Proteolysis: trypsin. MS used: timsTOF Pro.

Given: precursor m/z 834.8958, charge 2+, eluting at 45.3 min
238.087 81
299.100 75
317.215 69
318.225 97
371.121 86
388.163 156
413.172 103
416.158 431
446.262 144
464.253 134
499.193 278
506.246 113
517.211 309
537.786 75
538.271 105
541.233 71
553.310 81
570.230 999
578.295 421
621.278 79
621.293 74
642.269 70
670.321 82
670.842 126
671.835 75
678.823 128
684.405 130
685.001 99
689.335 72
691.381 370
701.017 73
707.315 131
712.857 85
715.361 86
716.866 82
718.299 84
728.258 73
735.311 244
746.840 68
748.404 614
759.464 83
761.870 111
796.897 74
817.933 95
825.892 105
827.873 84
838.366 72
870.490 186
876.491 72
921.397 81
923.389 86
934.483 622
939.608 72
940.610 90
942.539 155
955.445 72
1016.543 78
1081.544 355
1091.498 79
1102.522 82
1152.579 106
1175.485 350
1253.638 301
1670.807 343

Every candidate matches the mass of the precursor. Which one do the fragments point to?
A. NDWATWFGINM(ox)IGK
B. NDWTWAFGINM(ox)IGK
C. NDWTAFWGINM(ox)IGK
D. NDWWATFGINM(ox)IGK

Choice C, NDWTAFWGINM(ox)IGK. b and y ions matched: 10 for A, 11 for B, 14 for C and 9 for D.

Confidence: almost certain
Interpreted peaks:
mz,ion
317.215,y3
388.163,a3
416.158,b3
464.253,y4
499.193,b4-H2O
517.211,b4
570.230,b5-H2O
578.295,y5
684.405,y7-CH4SO
691.381,y6
707.315,a6
735.311,b6
748.404,y7
825.892,p-H2O++
870.490,y8-CH4SO
921.397,b7
934.483,y8
1081.544,y9
1091.498,b9
1152.579,y10
1253.638,y11